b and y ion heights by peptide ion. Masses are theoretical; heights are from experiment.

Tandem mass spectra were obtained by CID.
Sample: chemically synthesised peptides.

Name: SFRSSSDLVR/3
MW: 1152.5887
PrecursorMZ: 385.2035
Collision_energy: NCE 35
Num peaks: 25
175.12 27 y1
194.14 6 y3²⁺
196.11 1 b3²⁺
235.11 9 b2
239.62 2 b4²⁺
251.65 9 y4²⁺
274.19 56 y2
283.14 28 b5²⁺
295.17 12 y5²⁺
326.66 9 b6²⁺
387.27 1 y3
391.21 3 b3
440.71 8 b8²⁺
460.25 100 y8²⁺
478.24 8 b4
490.25 4 b9²⁺
502.30 39 y4
533.79 15 y9²⁺
565.27 12 b5
589.33 11 y5
652.30 7 b6
676.36 1 y6
763.39 1 y7
767.33 9 b7
880.42 1 b8

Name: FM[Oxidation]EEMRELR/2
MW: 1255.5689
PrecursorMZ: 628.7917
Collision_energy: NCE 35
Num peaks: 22
175.12 1 y1
288.20 100 y2
295.11 3 b2
352.70 17 y5²⁺
417.22 26 y6²⁺
417.25 26 y3
420.67 1 b6²⁺
424.15 3 b3
481.74 8 y7²⁺
485.19 2 b7²⁺
541.74 2 b8²⁺
553.20 7 b4
555.26 4 y8²⁺
573.35 2 y4
684.24 1 b5
704.39 9 y5
833.43 2 y6
840.34 3 b6
962.47 1 y7
969.38 70 b7
1082.46 13 b8
1109.51 1 y8

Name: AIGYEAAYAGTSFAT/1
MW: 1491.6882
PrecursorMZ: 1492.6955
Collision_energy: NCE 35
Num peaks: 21
425.20 1 y4
526.25 1 y5
534.26 2 b5
583.27 1 y6
605.29 3 b6
654.31 8 y7
676.33 8 b7
817.37 27 y8
839.39 35 b8
888.41 8 y9
910.43 50 b9
959.45 6 y10
967.45 16 b10
1068.50 32 b11
1088.49 5 y11
1155.53 24 b12
1251.55 2 y12
1302.60 43 b13
1308.57 11 y13
1373.64 100 b14
1421.66 1 y14

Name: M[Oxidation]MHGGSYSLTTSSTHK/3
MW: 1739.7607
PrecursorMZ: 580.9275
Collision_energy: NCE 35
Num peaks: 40
237.09 1 b4²⁺
279.08 4 b2
280.15 2 y5²⁺
284.17 3 y2
309.11 1 b6²⁺
330.67 9 y6²⁺
381.19 25 y7²⁺
385.22 4 y3
390.64 4 b7²⁺
416.14 6 b3
434.16 12 b8²⁺
437.74 11 y8²⁺
472.25 26 y4
473.16 7 b4
481.25 22 y9²⁺
490.70 15 b9²⁺
530.18 3 b5
541.23 44 b10²⁺
559.28 100 y5
562.78 66 y10²⁺
591.75 2 b11²⁺
606.30 3 y11²⁺
617.22 8 b6
634.81 8 y12²⁺
635.27 1 b12²⁺
660.33 67 y6
663.32 19 y13²⁺
678.78 1 b13²⁺
731.85 48 y14²⁺
761.38 97 y7
780.28 13 b7
797.37 4 y15²⁺
797.83 19 b15²⁺
867.31 28 b8
874.46 8 y8
961.49 2 y9
980.40 19 b9
1081.44 3 b10
1182.49 1 b11
1269.52 1 b12

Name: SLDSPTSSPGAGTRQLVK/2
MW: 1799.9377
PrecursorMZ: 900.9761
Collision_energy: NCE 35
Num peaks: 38
316.15 1 b3
359.27 1 y3
403.18 1 b4
465.28 1 y9²⁺
487.32 1 y4
500.24 1 b5
513.81 3 y10²⁺
557.32 2 y11²⁺
601.28 2 b6
643.42 2 y5
651.36 1 y13²⁺
688.31 1 b7
699.89 20 y14²⁺
743.40 100 y15²⁺
775.35 4 b8
778.39 3 b16²⁺
800.92 7 y16²⁺
801.49 13 y7
827.92 7 b17²⁺
857.46 3 y17²⁺
872.40 2 b9
872.53 2 y8
929.42 3 b10
929.55 3 y9
1000.46 2 b11
1026.61 38 y10
1057.48 1 b12
1113.64 11 y11
1158.53 1 b13
1200.67 5 y12
1301.72 2 y13
1314.63 1 b14
1398.77 6 y14
1442.69 1 b15
1485.80 1 y15
1555.77 3 b16
1600.83 1 y16
1654.84 3 b17

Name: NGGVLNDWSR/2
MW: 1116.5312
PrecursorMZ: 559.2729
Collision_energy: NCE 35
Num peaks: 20
172.07 6 b2
175.12 3 y1
229.09 26 b3
262.15 6 y2
328.16 33 b4
339.15 1 y5²⁺
395.70 1 y6²⁺
441.25 6 b5
448.23 8 y3
473.74 5 y8²⁺
502.25 9 y9²⁺
563.26 1 y4
670.32 5 b7
677.30 35 y5
790.38 100 y6
856.39 10 b8
889.45 16 y7
943.43 3 b9
946.47 5 y8
1003.50 1 y9

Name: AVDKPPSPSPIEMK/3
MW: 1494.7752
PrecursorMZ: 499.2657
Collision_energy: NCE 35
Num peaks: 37
147.11 1 y1
171.11 11 b2
204.10 1 y3²⁺
256.15 1 b5²⁺
278.15 3 y2
286.14 2 b3
309.17 3 y5²⁺
348.19 4 b7²⁺
396.72 1 b8²⁺
401.21 16 y7²⁺
407.20 1 y3
414.23 2 b4
440.23 5 b9²⁺
488.76 1 b10²⁺
493.25 1 y9²⁺
511.29 1 b5
520.28 1 y4
541.78 4 y10²⁺
545.30 1 b11²⁺
605.83 7 y11²⁺
608.34 1 b6
609.82 1 b12²⁺
617.33 8 y5
663.34 100 y12²⁺
675.34 1 b13²⁺
695.37 10 b7
704.36 2 y6
712.88 4 y13²⁺
792.43 1 b8
801.42 5 y7
879.46 1 b9
888.45 1 y8
976.51 1 b10
985.50 1 y9
1082.56 1 y10
1210.65 1 y11
1218.64 1 b12

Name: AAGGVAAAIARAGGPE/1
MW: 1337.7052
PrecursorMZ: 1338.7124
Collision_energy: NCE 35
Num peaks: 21
427.23 7 b6
430.19 3 y5
498.27 18 b7
569.30 31 b8
586.29 11 y6
657.33 13 y7
682.39 22 b9
753.43 13 b10
770.42 12 y8
841.45 20 y9
909.53 100 b11
912.49 22 y10
980.56 20 b12
983.53 21 y11
1037.59 32 b13
1082.60 14 y12
1094.61 59 b14
1139.62 32 y13
1191.66 51 b15
1196.64 71 y14
1267.68 9 y15

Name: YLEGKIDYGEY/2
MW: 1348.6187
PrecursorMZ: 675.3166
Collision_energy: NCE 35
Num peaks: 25
277.15 28 b2
296.16 1 b5²⁺
311.12 1 y2
368.15 6 y3
406.20 10 b3
410.22 1 b7²⁺
463.22 3 b4
491.75 1 b8²⁺
520.26 2 b9²⁺
531.21 11 y4
537.24 4 y9²⁺
584.78 100 b10²⁺
591.31 12 b5
593.78 3 y10²⁺
646.24 7 y5
704.40 9 b6
759.32 7 y6
819.42 18 b7
887.41 3 y7
944.44 29 y8
982.49 25 b8
1039.51 10 b9
1073.48 74 y9
1168.55 42 b10
1186.56 2 y10

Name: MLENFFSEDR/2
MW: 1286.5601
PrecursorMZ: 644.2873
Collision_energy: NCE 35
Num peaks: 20
245.13 22 b2
290.15 13 y2
327.15 1 y5²⁺
374.17 16 b3
419.19 15 y3
457.70 1 y7²⁺
488.22 13 b4
506.22 74 y4
522.23 9 y8²⁺
578.77 15 y9²⁺
635.29 72 b5
653.29 100 y5
782.35 15 b6
800.36 36 y6
869.39 3 b7
914.40 58 y7
998.43 4 b8
1043.44 83 y8
1113.46 4 b9
1156.53 7 y9

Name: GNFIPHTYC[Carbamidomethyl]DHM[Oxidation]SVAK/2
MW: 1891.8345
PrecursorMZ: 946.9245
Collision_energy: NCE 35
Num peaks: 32
319.14 16 b3
404.25 7 y4
432.22 3 b4
482.20 1 y8²⁺
529.28 1 b5
551.29 3 y5
603.26 6 b10²⁺
614.26 4 y10²⁺
666.34 5 b6
688.34 28 y6
731.32 100 y12²⁺
745.30 11 b12²⁺
767.38 6 b7
787.86 5 y13²⁺
788.82 5 b13²⁺
803.37 2 y7
838.35 12 b14²⁺
861.39 10 y14²⁺
873.87 21 b15²⁺
930.45 34 b8
963.40 4 y8
1090.48 2 b9
1126.47 10 y9
1205.50 24 b10
1227.51 18 y10
1342.56 3 b11
1364.57 6 y11
1461.62 78 y12
1489.60 2 b12
1574.71 1 y13
1675.70 3 b14
1746.74 1 b15